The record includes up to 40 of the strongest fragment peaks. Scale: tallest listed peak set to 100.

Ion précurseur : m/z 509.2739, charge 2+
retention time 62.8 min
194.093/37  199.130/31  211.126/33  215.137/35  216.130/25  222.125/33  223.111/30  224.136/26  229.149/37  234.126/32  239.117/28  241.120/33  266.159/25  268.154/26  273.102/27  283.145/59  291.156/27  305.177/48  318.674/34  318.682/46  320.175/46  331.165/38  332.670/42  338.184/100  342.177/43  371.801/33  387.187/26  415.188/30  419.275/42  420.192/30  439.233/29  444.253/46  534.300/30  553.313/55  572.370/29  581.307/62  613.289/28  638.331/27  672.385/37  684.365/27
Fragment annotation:
y2 223.111
b3 331.165
b4 444.253
b5 581.307
b5++ 291.156
b6-H2O++ 332.670
a2 216.130
a5 553.313
Suggested sequence: DKSLHTLFG
ID confidence: good
Competing matches: none in contention
Monoisotopic mass: 1016.5291 Da
Precursor mass error: +4.1 ppm
Explained intensity: 22%
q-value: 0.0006
Order not fixed by the main ion series: D1-S3, T6-L7, F8-G9

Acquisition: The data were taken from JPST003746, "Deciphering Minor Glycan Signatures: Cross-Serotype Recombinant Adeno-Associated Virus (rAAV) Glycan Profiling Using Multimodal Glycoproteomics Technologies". Sample conditions: organism: adeno-associated virus (recombinant vector); strain: AAV serotype 5; material: purified recombinant AAV vector preparation. Protein cleavage by Asp-N. Recorded on timsTOF fleX MALDI-2.